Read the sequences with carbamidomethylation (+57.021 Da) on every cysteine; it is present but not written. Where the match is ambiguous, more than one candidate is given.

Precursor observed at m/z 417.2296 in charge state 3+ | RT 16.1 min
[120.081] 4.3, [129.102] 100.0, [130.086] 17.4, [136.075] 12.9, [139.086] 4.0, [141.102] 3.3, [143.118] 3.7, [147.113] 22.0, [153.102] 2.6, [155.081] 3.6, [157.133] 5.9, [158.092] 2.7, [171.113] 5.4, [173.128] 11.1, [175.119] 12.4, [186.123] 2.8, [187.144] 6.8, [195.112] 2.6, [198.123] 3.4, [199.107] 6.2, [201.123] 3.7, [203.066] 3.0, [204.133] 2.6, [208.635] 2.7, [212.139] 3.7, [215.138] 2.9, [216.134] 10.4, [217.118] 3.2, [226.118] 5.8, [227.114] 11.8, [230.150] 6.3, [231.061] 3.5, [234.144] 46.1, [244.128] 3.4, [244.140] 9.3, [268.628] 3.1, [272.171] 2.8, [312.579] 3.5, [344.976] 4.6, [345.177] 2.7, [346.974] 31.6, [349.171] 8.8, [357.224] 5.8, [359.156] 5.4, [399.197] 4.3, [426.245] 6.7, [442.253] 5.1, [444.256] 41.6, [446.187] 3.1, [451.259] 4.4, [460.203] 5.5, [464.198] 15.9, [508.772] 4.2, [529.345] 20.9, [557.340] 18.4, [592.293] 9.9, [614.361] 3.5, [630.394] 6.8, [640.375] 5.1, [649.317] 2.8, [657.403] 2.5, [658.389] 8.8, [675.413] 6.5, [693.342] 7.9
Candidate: TRLSISKN(deam)DSK
How sure: 0.98
Mods: deamidation on N8 | Calculated monoisotopic mass: 1248.6674 Da | Explained intensity: 47% | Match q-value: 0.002 | Protein's organism: Homo sapiens | Residues the ladder does not order: T1-L3, S4-S6
Fragment assignments:
[120.081] 4.3 "?", [129.102] 100.0 "y1-H2O", [130.086] 17.4 "y1-NH3", [136.075] 12.9 "?", [139.086] 4.0 "?", [141.102] 3.3 "?", [143.118] 3.7 "?", [147.113] 22.0 "y1", [153.102] 2.6 "?", [155.081] 3.6 "?", [157.133] 5.9 "?", [158.092] 2.7 "?", [171.113] 5.4 "?", [173.128] 11.1 "?", [175.119] 12.4 "?", [186.123] 2.8 "b3(2+)", [187.144] 6.8 "?", [195.112] 2.6 "?", [198.123] 3.4 "?", [199.107] 6.2 "?", [201.123] 3.7 "?", [203.066] 3.0 "?", [204.133] 2.6 "?", [208.635] 2.7 "?", [212.139] 3.7 "?", [215.138] 2.9 "?", [216.134] 10.4 "y2-H2O", [217.118] 3.2 "y2-NH3", [226.118] 5.8 "?", [227.114] 11.8 "?", [230.150] 6.3 "?", [231.061] 3.5 "?", [234.144] 46.1 "y2", [244.128] 3.4 "?", [244.140] 9.3 "?", [268.628] 3.1 "?", [272.171] 2.8 "?", [312.579] 3.5 "?", [344.976] 4.6 "?", [345.177] 2.7 "?", [346.974] 31.6 "?", [349.171] 8.8 "y3", [357.224] 5.8 "internal-RLS", [359.156] 5.4 "internal-KN(deam)D", [399.197] 4.3 "?", [426.245] 6.7 "?", [442.253] 5.1 "b8-H2O(2+)", [444.256] 41.6 "?", [446.187] 3.1 "y4-H2O", [451.259] 4.4 "b8(2+)", [460.203] 5.5 "?", [464.198] 15.9 "y4", [508.772] 4.2 "b9(2+)", [529.345] 20.9 "?", [557.340] 18.4 "?", [592.293] 9.9 "y5", [614.361] 3.5 "?", [630.394] 6.8 "a6", [640.375] 5.1 "b6-H2O", [649.317] 2.8 "?", [657.403] 2.5 "?", [658.389] 8.8 "b6", [675.413] 6.5 "?", [693.342] 7.9 "?"

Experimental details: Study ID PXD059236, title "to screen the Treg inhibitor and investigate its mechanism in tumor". Sample species: Homo sapiens. The sample: strain: HEK293T expressing RUNX1-Clu-Myc; genotype: overexpression of RUNX1-Clu-Myc; treatment: MG132 then Lanatoside C; dose: MG132 5 µM; time: MG132 1 h, then Lanatoside C 6 h. Enzyme: trypsin. Measured on Orbitrap Fusion Lumos (HCD).